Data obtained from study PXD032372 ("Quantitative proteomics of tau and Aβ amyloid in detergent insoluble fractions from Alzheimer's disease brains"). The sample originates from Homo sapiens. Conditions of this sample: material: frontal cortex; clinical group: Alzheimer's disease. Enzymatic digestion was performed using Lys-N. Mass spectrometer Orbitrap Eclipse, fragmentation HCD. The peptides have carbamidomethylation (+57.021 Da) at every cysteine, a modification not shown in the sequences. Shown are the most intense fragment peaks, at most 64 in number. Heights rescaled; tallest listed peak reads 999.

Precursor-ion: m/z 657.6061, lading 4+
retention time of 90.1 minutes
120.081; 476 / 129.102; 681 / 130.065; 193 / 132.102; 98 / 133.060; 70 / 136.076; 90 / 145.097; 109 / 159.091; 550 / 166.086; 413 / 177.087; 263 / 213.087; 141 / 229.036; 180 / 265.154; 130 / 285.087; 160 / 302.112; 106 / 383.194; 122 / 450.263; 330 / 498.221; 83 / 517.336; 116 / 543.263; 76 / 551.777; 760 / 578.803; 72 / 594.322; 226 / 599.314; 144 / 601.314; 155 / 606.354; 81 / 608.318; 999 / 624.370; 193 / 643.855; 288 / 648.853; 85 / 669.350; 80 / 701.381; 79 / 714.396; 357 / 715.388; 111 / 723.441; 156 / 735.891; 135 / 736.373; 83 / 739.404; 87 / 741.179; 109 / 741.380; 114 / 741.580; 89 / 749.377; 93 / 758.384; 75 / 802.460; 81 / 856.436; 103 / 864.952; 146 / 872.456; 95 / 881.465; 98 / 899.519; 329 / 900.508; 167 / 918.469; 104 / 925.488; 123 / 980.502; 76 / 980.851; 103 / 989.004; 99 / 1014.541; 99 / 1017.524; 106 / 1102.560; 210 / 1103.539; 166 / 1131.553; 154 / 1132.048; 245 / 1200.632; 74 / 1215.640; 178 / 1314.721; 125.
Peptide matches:
1. KGRISVGSDSDLVIWDPDAVKIVSA, highly likely
PTMs: none
Calculated mass: 2626.3966 Da
Source protein: Dihydropyrimidinase-related protein 3 (DPYSL3, Q14195)
Protein positions: 398-422
Protein's organism: Homo sapiens
Neutral mass: 2626.395 Da
Order not fixed by the main ion series: K1-D11, D18-V20, K21-V23, S24-A25
Assigned peaks: {"Imm-W": 159.091, "y2": 177.087, "internal DP": 213.087, "internal WD": 302.112, "internal PDAV": 383.194, "y9^2": 450.263, "y5": 517.336, "b11-17^2": 543.263, "b11^2": 551.777, "b12-18^2": 599.314, "b12^2": 608.318, "internal PDAVKI": 624.370, "b13-18^2": 648.853, "b14^2": 714.396, "y8": 802.460, "b16-17^2": 856.436, "b16^2": 864.952, "y9": 899.519, "y10": 1014.541, "b11": 1102.560, "y11": 1200.632, "b12": 1215.640, "b13": 1314.721}